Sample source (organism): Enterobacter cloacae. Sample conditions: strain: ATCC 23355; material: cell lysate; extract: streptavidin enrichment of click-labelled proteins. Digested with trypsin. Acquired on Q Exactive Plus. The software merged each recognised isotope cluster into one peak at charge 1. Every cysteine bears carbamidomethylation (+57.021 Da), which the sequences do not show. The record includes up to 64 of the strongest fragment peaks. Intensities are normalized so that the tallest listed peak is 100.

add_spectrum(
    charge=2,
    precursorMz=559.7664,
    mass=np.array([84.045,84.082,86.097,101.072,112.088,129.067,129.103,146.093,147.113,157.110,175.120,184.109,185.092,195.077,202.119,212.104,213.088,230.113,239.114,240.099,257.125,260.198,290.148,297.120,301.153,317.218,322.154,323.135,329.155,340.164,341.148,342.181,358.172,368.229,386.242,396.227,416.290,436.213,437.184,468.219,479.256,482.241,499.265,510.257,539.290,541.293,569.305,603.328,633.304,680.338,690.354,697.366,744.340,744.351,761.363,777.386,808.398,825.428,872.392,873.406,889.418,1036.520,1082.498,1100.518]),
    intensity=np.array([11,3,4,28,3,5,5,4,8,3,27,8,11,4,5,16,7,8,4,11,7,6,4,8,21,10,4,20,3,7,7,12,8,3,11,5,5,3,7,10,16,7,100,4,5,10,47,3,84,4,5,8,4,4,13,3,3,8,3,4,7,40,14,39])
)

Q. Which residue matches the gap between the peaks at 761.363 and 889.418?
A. That is a gap of 128.055, so it matches glutamine (Q) (residue mass 128.059).

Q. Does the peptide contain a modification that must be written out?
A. Yep: oxidation on M7.

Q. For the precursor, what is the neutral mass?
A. 1117.518 Da; that is (m/z − 1.00728) times 2.

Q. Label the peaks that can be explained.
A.
y1 +R 175.120
y2 +D 290.148
y3 +M(+15.99) 437.184
y5 +PV 633.304
y6 +Q 761.363
y7 +Q 889.418
b2 +QT 230.113
b3 +Q 358.172
y1-H2O 157.110
y5-CH4SO 569.305
y6-CH4SO 697.366
y6-NH3 744.340
y7-CH4SO 825.428
y7-NH3 872.392
y7-H2O(2+) 436.213
b2-H2O 212.104
b2-NH3 213.088
b3-H2O 340.164
b3-NH3 341.148
b4-H2O 468.219
a1 101.072
a2 202.119
imm(Q-NH3) 84.045
imm(R-NH3) 112.088

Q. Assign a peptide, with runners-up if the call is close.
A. QTQQPVM(+15.99)DR
ID confidence: near certain, 99%

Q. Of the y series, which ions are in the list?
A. y1, y2, y3, y5, y6 and y7.

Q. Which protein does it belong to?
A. Cell division protein FtsZ (ftsZ, A0AA42QVE9), residues 330 to 338; the same sequence is also encoded elsewhere (other genes: 1).

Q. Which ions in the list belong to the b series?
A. b2 and b3.